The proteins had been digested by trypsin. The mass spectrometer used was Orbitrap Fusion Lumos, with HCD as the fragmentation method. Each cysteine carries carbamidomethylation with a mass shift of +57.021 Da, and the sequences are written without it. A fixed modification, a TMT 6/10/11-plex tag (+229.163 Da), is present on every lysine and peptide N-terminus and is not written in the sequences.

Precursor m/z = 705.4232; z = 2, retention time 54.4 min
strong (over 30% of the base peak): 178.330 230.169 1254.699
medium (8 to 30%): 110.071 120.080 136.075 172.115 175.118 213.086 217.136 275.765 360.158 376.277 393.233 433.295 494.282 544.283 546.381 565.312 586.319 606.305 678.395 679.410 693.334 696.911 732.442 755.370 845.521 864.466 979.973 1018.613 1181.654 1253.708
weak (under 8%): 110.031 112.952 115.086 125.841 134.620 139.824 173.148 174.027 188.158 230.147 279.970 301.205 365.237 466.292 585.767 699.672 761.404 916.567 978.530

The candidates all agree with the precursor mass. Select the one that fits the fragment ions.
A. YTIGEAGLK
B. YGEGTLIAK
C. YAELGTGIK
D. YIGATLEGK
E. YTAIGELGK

E; YTAIGELGK.

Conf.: 99%
Labelled peaks: 376.28 [y1], 433.30 [y2], 546.38 [y3], 732.44 [y5], 845.52 [y6], 916.57 [y7], 393.23 [b1], 494.28 [b2], 565.31 [b3], 678.40 [b4], 864.47 [b6], 365.24 [a1], 466.29 [a2], 696.91 [parent-NH3++], 136.08 [Imm-Y], 230.17 [tag ion]